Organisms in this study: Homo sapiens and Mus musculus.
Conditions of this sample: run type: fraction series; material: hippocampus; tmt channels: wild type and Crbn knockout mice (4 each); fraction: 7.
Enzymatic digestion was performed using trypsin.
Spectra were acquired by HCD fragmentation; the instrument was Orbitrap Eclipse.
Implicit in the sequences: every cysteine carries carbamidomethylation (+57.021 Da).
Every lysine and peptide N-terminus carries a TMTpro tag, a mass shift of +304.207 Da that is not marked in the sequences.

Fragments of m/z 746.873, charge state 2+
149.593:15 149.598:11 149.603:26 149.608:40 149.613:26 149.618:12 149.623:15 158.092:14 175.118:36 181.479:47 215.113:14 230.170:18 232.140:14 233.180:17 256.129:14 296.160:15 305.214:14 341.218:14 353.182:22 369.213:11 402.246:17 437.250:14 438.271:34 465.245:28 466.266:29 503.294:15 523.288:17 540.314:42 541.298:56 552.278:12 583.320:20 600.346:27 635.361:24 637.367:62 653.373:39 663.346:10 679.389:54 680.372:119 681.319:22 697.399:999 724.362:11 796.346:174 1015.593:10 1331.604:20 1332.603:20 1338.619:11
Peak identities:
y1 +R: 175.118
y2 +G: 232.140
y4 +GI: 402.246
y5 +T: 503.294
y6 +P: 600.346
y7 +P: 697.399
b1 +C: 465.245
b2 +S: 552.278
b3 +E: 681.319
b4 +D: 796.346
y1-NH3: 158.092
y2-NH3: 215.113
y6-NH3: 583.320
y7-H2O: 679.389
y7-NH3: 680.372
a1: 437.250
internal PTG: 256.129
internal PPT: 296.160
internal PPTG: 353.182
internal PTGI: 369.213
internal PPTGI: 466.266
internal PPTGIG: 523.288
cleaved tag: 305.214
Candidates, best first:
#1 CSEDPPTGIGR	0.99
Modified residues: only the fixed ones
Formula: C55[13C]7H102N16[15N]2O22S
Bonds covered: 9 of 10
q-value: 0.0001
Protein's organism: Mus musculus
Measured neutral mass: 1491.731 Da